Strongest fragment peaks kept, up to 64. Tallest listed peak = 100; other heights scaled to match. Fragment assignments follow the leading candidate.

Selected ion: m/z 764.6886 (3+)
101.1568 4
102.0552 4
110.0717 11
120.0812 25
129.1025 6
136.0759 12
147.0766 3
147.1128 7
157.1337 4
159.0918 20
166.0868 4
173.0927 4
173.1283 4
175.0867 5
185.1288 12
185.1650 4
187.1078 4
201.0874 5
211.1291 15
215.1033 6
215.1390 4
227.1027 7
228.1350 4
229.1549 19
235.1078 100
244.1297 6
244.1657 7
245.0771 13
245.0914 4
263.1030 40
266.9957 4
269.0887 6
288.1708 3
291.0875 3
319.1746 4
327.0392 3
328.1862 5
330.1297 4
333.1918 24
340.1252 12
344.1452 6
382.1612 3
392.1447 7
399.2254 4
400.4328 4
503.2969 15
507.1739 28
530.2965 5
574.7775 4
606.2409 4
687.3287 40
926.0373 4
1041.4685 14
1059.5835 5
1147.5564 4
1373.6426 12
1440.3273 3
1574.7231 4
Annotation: {"147.1128": "y1", "333.1918": "y2", "503.2969": "y4", "1147.5564": "y10", "1373.6426": "y12", "687.3287": "y12^2+", "263.1030": "b2", "392.1447": "b3", "507.1739": "b4", "606.2409": "b5", "129.1025": "y1-H2O", "245.0914": "b2-H2O", "235.1078": "a2", "157.1337": "int. IA-CO", "173.0927": "int. AE-CO", "185.1288": "int. IA", "187.1078": "int. DV-CO", "201.0874": "int. AE", "215.1033": "int. DV", "227.1027": "int. EP", "245.0771": "int. ED", "328.1862": "int. DVI", "344.1452": "int. EDV", "399.2254": "int. DVIA", "102.0552": "imm. E", "110.0717": "imm. H", "120.0812": "imm. F", "159.0918": "imm. W"}
Sequence: DFEDVIAEPEGTHSFDGIWK
Probability correct: 90%
PTMs: none | Formula: C104H146N24O35 | Theoretical neutral mass: 2291.0382 Da | Matched intensity: 71% | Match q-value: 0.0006 | From protein: Caveolin-1 (CAV1, Q03135) | Position in protein: 67-86 | Protein's organism: Homo sapiens | Termini: one end was not made by the enzyme

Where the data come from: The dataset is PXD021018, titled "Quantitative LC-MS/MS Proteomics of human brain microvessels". Sampled organism(s): Homo sapiens. Conditions of this sample: material: brain microvessels; extract: tryptic peptides (FASP). The digestion used trypsin. Fragmentation was carried out by HCD, with Q Exactive HF as the instrument.